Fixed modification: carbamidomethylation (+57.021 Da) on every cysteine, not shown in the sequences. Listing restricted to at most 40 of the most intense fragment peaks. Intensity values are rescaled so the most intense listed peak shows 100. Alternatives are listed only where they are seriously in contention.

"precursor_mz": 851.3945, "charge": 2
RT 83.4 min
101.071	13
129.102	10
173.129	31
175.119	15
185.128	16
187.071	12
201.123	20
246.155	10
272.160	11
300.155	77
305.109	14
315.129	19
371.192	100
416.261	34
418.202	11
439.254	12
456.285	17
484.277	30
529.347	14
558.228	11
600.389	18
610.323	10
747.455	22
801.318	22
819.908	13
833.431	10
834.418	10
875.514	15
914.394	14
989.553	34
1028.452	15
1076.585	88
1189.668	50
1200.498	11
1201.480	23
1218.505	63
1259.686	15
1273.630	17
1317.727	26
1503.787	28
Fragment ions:
m/z 371.19: b4+
m/z 300.16: b3+
m/z 1218.51: y11+
m/z 484.28: b5+
m/z 1201.48: y11-NH3+
m/z 456.29: a5+
m/z 305.11: y3+
m/z 101.07: imm(Q)
m/z 187.07: b2+
m/z 1200.50: y11-H2O+
m/z 272.16: a3+
Suggested sequence: ADIALPCATQNELNGD [very likely]
Mods: only the fixed ones | Molecular formula: C69H112N20O28S | Backbone bonds with an ion: 5 of 15

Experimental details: Proteins were cut into peptides with trypsin. The instrument was Orbitrap Exploris 480, and the fragmentation method was HCD.